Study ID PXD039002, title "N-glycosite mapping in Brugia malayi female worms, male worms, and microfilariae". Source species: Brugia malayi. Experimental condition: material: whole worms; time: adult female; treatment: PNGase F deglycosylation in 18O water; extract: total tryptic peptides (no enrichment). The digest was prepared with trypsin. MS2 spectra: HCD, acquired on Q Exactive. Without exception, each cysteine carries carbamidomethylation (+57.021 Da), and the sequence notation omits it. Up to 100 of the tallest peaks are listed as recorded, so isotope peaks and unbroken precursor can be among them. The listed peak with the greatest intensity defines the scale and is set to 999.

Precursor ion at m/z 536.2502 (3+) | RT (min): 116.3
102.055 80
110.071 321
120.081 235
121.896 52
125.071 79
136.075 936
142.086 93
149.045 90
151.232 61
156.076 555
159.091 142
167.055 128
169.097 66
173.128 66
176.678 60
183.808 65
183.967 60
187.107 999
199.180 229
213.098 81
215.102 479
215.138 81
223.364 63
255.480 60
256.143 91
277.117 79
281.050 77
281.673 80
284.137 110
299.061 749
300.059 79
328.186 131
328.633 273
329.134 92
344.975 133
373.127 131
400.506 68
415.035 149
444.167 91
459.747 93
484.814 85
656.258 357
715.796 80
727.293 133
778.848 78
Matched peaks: 156.076 [y1 +H], 213.098 [y2 +G], 373.127 [y3 +C], 656.258 [y5 +PW], 328.633 [y5²⁺], 727.293 [y6 +A], 215.102 [b2 +DV], 328.186 [b3 +L], 187.107 [a2], 169.097 [AP internal], 256.143 [PW-CO internal], 277.117 [EF internal], 284.137 [PW internal], 444.167 [PWC internal], 102.055 [imm. E], 110.071 [imm. H], 120.081 [imm. F], 136.075 [imm. Y], 159.091 [imm. W], 329.134 [y5²⁺ M+1]
Likeliest peptide: DVLIEFYAPWCGH [0.99]
Mods: only the fixed ones | Chemical formula: C76H103N17O20S | Precursor mass error: +0.1 ppm | Intensity explained: 65% | Bond coverage: 7 of 12 | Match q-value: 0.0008 | Observed mass: 1605.729 Da | Order not shown by the fragments: D1-V2, I4-Y7, P9-W10